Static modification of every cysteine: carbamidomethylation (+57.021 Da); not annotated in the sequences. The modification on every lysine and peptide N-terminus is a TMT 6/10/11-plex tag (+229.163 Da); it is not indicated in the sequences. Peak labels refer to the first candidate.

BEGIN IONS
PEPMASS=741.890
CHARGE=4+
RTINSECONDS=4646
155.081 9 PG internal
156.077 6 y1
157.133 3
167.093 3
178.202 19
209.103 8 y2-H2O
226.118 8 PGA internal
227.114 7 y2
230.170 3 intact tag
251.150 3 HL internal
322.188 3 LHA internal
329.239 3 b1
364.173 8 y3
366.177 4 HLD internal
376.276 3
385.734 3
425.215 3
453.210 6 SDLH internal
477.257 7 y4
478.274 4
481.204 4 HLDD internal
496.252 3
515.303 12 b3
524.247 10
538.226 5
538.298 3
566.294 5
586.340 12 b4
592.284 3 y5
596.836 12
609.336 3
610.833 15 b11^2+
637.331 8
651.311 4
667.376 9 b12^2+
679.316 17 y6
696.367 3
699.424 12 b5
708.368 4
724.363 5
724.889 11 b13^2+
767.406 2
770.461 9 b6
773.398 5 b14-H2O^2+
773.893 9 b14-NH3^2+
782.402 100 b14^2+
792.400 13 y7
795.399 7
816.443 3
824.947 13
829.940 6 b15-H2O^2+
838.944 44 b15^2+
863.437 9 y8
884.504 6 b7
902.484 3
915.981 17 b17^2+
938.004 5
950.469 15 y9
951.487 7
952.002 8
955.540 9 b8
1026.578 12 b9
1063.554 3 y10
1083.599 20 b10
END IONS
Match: VADALANAAGHLDDLPGALSALSDLHAH
Confidence in the match: 99%
Alternative assignments: none close
Formula: C126[13C]4H207N36[15N]O42
Theoretical neutral mass: 2963.5304 Da
Matched intensity: 75%

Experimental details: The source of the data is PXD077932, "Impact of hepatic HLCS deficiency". Species sampled: Mus musculus. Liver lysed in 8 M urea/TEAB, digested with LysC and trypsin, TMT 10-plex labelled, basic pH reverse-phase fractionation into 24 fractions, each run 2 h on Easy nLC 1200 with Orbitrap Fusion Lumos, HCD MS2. Experimental condition: run type: fraction series; material: liver; genotype: Hlcs floxed; time: 24 h fasted; tmt mix: eGFP-injected control and iCre-injected Hlcs liver knockout; fraction: 9. The protease here was trypsin. Instrument: Orbitrap Fusion Lumos; fragmentation: HCD.